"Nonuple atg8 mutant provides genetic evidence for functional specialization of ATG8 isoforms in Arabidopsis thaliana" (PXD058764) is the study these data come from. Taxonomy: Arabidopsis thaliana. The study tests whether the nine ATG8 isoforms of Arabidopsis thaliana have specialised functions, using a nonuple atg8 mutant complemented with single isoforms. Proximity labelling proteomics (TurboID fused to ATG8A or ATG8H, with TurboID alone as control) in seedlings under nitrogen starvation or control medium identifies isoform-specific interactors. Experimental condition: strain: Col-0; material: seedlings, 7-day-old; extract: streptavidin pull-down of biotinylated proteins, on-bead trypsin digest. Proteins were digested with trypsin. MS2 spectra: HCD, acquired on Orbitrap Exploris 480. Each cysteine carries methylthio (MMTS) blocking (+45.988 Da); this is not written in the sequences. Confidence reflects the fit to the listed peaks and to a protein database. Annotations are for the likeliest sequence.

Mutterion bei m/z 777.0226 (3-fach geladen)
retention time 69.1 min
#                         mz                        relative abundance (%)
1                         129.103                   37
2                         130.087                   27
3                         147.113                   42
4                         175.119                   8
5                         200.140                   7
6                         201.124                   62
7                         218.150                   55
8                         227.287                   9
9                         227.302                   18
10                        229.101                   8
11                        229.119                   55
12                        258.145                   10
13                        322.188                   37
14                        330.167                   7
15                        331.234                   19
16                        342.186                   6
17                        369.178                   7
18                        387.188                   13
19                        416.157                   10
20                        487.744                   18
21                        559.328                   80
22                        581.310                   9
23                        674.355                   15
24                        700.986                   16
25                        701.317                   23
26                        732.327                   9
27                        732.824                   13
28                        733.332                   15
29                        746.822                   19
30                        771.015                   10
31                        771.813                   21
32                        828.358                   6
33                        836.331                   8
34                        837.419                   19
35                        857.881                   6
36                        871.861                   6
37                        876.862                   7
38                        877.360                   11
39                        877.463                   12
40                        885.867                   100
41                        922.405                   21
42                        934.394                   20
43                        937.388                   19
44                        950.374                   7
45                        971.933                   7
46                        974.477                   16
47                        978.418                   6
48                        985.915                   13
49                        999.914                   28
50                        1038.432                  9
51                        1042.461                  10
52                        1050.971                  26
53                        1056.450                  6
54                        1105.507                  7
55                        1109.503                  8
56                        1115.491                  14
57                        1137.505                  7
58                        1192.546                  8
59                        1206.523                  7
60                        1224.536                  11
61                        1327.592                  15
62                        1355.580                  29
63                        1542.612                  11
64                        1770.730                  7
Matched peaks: y1-18 = 129.103 | y1-17 = 130.087 | y1 = 147.113 | y2-18 = 200.140 | a2 = 201.124 | y2 = 218.150 | internal PM = 229.101 | b2 = 229.119 | internal TGV = 258.145 | b3 = 330.167 | y3 = 331.234 | internal PMI = 342.186 | b4-18 = 369.178 | b4 = 387.188 | internal HYD = 416.157 | y8^2 = 487.744 | y5 = 559.328 | y6 = 674.355 | y19^3 = 700.986 | y19^3+i = 701.317 | b14^2 = 746.822 | parent-18^3 = 771.015 | b15^2 = 828.358 | y7 = 837.419 | y15^2 = 857.881 | b16-18^2 = 876.862 | b16-17^2 = 877.360 | b16^2 = 885.867 | y16^2 = 922.405 | b17^2 = 934.394 | b9 = 937.388 | y17^2 = 971.933 | y8 = 974.477 | b18^2 = 999.914 | b10 = 1038.432 | y19-17^2 = 1042.461 | y19^2 = 1050.971 | b19^2 = 1056.450 | a11 = 1109.503 | y20^2 = 1115.491 | b11 = 1137.505 | y10 = 1192.546 | b12-18 = 1206.523 | b12 = 1224.536 | b13 = 1355.580 | b16 = 1770.730
Possible sequences:
  VETGVEQGDTVSMHYDPMIAK + a sodium ion in place of a proton (+21.982 Da) (site open) (90%)
Precursor neutral mass: 2328.046 Da